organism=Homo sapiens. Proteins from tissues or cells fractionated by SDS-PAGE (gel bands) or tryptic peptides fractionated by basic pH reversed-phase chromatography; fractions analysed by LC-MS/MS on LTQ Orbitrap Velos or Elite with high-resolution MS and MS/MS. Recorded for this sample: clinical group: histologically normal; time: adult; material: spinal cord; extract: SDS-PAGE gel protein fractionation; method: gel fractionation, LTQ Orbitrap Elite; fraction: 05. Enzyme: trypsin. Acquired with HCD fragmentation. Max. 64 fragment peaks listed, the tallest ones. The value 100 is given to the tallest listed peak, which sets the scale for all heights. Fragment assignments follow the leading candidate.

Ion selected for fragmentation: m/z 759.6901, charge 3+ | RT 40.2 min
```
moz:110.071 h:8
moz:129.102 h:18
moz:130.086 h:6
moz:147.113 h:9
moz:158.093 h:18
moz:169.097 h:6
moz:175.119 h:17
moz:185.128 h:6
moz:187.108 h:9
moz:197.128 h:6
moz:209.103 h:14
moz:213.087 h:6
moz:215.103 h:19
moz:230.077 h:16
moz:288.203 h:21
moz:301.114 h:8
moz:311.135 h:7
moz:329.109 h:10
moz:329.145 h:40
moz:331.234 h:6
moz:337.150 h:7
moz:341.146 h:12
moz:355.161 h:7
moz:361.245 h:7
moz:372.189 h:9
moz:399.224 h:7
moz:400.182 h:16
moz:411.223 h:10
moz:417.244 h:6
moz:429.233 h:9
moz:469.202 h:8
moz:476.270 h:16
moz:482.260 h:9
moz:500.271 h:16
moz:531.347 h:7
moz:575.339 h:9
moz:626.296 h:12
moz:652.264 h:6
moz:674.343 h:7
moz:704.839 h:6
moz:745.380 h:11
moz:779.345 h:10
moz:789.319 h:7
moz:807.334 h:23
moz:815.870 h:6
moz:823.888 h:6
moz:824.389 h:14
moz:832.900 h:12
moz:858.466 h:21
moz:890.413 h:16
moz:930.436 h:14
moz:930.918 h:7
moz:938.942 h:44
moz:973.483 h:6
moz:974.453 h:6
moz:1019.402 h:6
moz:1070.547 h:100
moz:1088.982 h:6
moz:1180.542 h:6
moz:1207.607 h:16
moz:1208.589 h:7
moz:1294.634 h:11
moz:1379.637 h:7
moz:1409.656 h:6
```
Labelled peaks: y9 = 1070.547, y16^2 = 938.942, b3 = 329.145, y2 = 288.203, y7 = 858.466, b2 = 215.103, y1-17 = 158.093, y1 = 175.119, int. DN = 230.077, b4 = 400.182, y15^2 = 890.413, y10 = 1207.607, y16-17^2 = 930.436, y14-17^2 = 824.389, int. PDQ = 341.146, y14^2 = 832.900, y6 = 745.380, y11 = 1294.634, a4 = 372.189, a2 = 187.108, int. PDQQ = 469.202, Imm-H = 110.071, int. DNA = 301.114, b3-18 = 311.135, y5 = 674.343, y12^2 = 704.839, y3 = 417.244, int. PD = 213.087, y8 = 973.483, int. LA = 185.128, y17^2 = 974.453, y19^2 = 1088.982, int. AP = 169.097, y14-18^2 = 823.888
Leading candidate: VDNAPDQQNSHPDLAQEEIR as its M+1 isotope
How sure: good
Also possible: none
Mods: none
Monoisotopic mass: 2275.0465 Da
Backbone bonds with an ion: 17 of 19
Source protein: Contactin-associated protein-like 2 (CNTNAP2, Q9UHC6)
Residues: 1033-1052
Taxon: Homo sapiens
Measured neutral mass: 2276.048 Da (M+1 peak)